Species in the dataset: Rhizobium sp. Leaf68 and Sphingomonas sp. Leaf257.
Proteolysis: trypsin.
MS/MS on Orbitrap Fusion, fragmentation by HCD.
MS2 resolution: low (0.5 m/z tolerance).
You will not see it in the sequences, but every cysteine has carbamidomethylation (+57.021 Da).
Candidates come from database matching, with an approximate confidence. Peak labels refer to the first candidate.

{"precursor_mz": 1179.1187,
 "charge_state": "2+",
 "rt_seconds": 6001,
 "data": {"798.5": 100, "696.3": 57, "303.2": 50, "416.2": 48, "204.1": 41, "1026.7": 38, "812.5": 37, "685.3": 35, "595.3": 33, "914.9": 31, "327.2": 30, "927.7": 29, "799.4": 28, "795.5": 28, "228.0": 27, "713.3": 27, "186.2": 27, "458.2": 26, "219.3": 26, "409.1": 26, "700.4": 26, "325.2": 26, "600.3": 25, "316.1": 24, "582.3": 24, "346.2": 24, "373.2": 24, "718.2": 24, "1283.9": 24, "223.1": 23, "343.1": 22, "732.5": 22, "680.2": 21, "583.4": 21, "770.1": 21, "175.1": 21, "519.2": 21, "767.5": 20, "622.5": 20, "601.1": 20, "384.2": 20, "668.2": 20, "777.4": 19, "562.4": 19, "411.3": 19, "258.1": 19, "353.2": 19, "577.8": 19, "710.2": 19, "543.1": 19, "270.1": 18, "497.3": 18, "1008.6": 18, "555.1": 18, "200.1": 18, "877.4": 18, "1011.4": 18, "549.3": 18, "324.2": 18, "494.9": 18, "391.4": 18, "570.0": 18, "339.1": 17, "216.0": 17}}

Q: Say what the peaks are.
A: 204.1 = y2 | 303.2 = y3 | 416.2 = y4 | 798.5 = y8 | 927.7 = y9 | 1026.7 = y10 | 1283.9 = y13 | 228.0 = b2 | 343.1 = b3 | 543.1 = b5 | 600.3 = b6 | 713.3 = b7 | 812.5 = b8 | 186.2 = y2-H2O | 325.2 = b3-H2O | 582.3 = b6-H2O | 696.3 = b7-NH3 | 795.5 = b8-NH3 | 200.1 = a2 | 685.3 = a7 | 799.4 = y8 M+1

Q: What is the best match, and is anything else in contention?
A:
- NLDEAGIVYVGAEVEPGDILVGK 99%

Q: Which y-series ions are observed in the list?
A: y2, y3, y4, y8, y9, y10 and y13.

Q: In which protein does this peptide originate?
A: DNA-directed RNA polymerase subunit beta (rpoB, A0ABU5LLR7, Sphingomonas sanguinis), residues 882 to 904; number of other genes with the same peptide: 1.